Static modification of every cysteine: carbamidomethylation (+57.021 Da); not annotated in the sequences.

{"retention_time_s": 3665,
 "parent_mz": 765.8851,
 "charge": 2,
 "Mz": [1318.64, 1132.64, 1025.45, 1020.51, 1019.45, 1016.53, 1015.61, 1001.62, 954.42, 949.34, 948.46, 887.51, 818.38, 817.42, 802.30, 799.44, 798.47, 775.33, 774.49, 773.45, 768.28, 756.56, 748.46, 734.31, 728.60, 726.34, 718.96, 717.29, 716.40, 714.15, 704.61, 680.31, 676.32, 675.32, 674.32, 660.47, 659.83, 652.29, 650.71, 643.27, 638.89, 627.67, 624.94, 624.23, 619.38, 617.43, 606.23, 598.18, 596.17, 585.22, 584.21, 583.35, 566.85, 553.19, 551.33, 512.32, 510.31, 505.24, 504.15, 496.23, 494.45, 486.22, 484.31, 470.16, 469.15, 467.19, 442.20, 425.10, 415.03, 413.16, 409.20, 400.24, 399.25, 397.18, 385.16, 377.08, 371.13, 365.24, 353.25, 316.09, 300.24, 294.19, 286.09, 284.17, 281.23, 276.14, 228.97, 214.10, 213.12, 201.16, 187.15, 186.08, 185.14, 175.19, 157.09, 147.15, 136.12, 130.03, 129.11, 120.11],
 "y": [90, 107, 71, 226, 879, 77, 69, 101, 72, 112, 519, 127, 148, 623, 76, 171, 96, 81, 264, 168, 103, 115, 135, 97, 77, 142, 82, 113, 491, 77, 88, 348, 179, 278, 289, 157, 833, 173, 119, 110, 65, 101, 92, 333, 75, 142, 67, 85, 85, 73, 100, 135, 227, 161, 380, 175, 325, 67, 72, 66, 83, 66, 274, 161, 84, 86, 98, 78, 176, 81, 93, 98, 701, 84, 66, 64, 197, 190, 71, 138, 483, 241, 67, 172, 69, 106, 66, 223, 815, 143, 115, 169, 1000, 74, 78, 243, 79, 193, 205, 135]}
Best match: VLADIAMHEGEAFK (prob. 0.99)
Modifications: none | Precursor error: +0.5 ppm | Bonds covered: 12 of 13 | Protein match: Large ribosomal subunit protein bL20 (rplT, A0A147JBG1) | Protein positions: 94-107 | Order not shown by the fragments: G10-E11
Peak annotations: y1 +K = 147.15, y2 +F = 294.19, y3 +A = 365.24, y5 +GE = 551.33, y6 +E = 680.31, y7 +H = 817.42, y7 2+ = 409.20, y8 +M = 948.46, y9 +A = 1019.45, y9 2+ = 510.31, y10 +I = 1132.64, y10 2+ = 566.85, y11 2+ +D = 624.23, y12 +A = 1318.64, y12 2+ = 659.83, y13 2+ +L = 716.40, b2 +VL = 213.12, b3 +A = 284.17, b4 +D = 399.25, b5 +I = 512.32, b6 +A = 583.35, b12 2+ = 619.38, y1-H2O = 129.11, y2-H2O = 276.14, y7-H2O = 799.44, a2 = 185.14, a5 = 484.31, imm F = 120.11, b4 isotope = 400.24, y7 isotope = 818.38, y8 isotope = 949.34, y9 isotope = 1020.51

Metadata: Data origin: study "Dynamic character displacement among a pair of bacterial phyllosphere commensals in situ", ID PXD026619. The study's record names Rhizobium sp. Leaf68 and Sphingomonas sp. Leaf257. Enzyme: trypsin. Note that the data were acquired on Orbitrap Fusion with HCD fragmentation. Expect fragment mass errors of up to 0.5 m/z.